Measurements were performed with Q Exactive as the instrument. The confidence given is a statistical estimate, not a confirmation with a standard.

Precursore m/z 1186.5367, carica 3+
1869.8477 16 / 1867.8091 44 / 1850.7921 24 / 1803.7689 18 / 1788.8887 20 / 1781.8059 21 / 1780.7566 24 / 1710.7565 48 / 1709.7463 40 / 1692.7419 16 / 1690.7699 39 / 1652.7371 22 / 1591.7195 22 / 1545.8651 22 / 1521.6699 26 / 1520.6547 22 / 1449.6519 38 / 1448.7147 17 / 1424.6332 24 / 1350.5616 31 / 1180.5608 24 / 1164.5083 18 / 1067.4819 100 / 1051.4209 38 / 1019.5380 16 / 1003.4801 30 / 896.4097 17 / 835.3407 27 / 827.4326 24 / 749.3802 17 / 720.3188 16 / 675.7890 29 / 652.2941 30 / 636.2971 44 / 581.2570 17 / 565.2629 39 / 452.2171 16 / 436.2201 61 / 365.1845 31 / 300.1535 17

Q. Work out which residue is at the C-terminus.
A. Lysine [K].

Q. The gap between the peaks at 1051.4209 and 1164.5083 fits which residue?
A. The separation is 113.0874, consistent with leucine or isoleucine (L/I) at residue mass 113.0841.

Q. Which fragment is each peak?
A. 365.1845 -> y3 +MSK | 436.2201 -> y4 +A | 565.2629 -> y5 +E | 636.2971 -> y6 +A | 749.3802 -> y7 +I | 896.4097 -> y8 +M(ox) | 1067.4819 -> y10 +GN | 1180.5608 -> y11 +I | 1424.6332 -> y13 +DE | 1652.7371 -> y15 +NN | 1709.7463 -> y16 +G | 1780.7566 -> y17 +A | 1867.8091 -> y18 +S | 720.3188 -> b6 | 835.3407 -> b7 +D | 1051.4209 -> b9 +SE | 1164.5083 -> b10 +L | 1350.5616 -> b12 +AD | 675.7890 -> b12²⁺ | 1449.6519 -> b13 +V | 1520.6547 -> b14 +A | 1591.7195 -> b15 +A | 1690.7699 -> b16 +V | 1003.4801 -> y10-CH4SO | 1521.6699 -> y14-NH3 | 1692.7419 -> y16-NH3 | 1850.7921 -> y18-NH3 | 300.1535 -> int LAD | 1710.7565 -> y16 isotope

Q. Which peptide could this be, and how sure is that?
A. M(ox)SKEVEDSELADVAAVSAGNNDEIGNM(ox)IAEAMSK
Assignment confidence: 98%

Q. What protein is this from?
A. Chaperonin 60 subunit beta 1, chloroplastic (CPN60B1, P21240), residues 189 to 222.

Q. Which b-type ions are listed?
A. b6, b7, b9, b10, b12, b13, b14, b15 and b16.

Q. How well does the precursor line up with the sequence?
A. The calculated m/z equals 1186.5358; accordingly, the error equals +0.8 ppm.